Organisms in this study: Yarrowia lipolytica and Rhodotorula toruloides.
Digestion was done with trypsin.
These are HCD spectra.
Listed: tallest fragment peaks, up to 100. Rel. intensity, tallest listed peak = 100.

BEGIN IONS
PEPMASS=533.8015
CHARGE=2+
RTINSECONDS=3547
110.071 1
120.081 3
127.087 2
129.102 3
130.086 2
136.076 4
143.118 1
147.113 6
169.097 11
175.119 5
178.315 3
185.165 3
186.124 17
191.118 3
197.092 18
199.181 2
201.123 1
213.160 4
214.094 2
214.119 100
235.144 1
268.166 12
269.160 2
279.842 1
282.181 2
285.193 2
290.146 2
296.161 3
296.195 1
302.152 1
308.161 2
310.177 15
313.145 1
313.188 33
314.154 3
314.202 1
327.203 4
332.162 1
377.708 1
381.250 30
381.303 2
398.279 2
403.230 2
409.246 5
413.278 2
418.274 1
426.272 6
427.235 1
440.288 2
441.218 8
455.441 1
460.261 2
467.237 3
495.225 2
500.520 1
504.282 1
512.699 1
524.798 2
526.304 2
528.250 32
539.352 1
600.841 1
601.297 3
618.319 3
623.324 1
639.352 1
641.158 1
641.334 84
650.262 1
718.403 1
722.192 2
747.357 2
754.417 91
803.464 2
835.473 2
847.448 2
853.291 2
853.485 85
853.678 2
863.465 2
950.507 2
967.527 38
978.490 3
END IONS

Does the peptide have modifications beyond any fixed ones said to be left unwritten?
No, none.

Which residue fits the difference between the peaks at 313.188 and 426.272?
The gap is 113.084, which matches leucine or isoleucine (L/I), residue mass 113.084.

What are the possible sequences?
* VNVIISMYK (prob. 0.99)

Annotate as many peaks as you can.
- y1-H2O, 129.10
- y1-NH3, 130.09
- imm Y, 136.08
- y1, 147.11
- internal VI-CO, 185.17
- a2, 186.12
- b2-NH3, 197.09
- internal IS, 201.12
- internal VI, 213.16
- b2, 214.12
- a3, 285.19
- b3-NH3, 296.16
- y2, 310.18
- b3, 313.19
- internal ISM-H2O, 314.15
- internal NVI, 327.20
- internal ISM, 332.16
- y6++, 377.71
- a4, 398.28
- b4-NH3, 409.25
- internal VIIS, 413.28
- b4, 426.27
- internal NVII, 440.29
- y3, 441.22
- internal ISMY, 495.23
- p-H2O++, 524.80
- y4, 528.25
- b5, 539.35
- y5-H2O, 623.32
- y5, 641.33
- y6, 754.42
- y7-H2O, 835.47
- y7, 853.49
- y8-NH3, 950.51
- y8, 967.53